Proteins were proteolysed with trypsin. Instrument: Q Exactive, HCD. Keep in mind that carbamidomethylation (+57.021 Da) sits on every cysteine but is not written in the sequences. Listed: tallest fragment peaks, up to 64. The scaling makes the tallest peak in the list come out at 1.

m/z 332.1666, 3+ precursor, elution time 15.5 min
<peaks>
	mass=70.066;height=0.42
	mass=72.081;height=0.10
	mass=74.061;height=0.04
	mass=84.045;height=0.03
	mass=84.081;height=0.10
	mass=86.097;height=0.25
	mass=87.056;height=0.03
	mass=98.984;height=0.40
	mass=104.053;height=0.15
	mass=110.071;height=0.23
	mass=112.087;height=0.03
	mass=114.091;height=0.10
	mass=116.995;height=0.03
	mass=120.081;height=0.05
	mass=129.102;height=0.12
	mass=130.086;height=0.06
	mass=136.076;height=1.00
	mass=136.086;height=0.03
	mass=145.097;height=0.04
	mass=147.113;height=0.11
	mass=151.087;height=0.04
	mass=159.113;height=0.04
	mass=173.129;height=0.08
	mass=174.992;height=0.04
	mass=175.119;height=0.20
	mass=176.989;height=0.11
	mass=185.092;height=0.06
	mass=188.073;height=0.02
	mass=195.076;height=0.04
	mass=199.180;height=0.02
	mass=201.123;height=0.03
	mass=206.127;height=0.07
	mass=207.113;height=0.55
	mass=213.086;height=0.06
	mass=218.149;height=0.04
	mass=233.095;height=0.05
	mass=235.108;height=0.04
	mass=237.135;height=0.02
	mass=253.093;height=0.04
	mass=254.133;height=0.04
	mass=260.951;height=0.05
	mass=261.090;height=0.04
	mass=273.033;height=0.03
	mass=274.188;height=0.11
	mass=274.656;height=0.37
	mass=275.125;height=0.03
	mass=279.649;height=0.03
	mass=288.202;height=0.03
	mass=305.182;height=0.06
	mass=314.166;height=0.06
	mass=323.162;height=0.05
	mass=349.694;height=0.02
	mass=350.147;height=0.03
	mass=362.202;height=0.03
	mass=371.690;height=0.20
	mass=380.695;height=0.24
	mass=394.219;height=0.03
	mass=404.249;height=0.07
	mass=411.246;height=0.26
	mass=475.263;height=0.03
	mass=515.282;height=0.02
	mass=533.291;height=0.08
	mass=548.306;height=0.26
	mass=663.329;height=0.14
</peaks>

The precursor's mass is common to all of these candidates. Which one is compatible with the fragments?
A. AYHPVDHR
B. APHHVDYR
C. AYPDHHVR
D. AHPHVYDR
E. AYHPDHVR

C; AYPDHHVR.

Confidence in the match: confident
Fragment matches: 175.119 -> y1+, 274.188 -> y2+, 411.246 -> y3+, 206.127 -> y3++, 548.306 -> y4+, 274.656 -> y4++, 663.329 -> y5+, 380.695 -> y6++, 254.133 -> y6+++, 235.108 -> b2+, 394.219 -> y3-NH3+, 323.162 -> y5-H2O++, 371.690 -> y6-H2O++, 207.113 -> a2+, 185.092 -> int PD-CO, 213.086 -> int PD, 237.135 -> int HV, 253.093 -> int DH, 275.125 -> int HH, 350.147 -> int PDH, 70.066 -> imm P, 72.081 -> imm V, 110.071 -> imm H, 112.087 -> imm R-NH3, 136.076 -> imm Y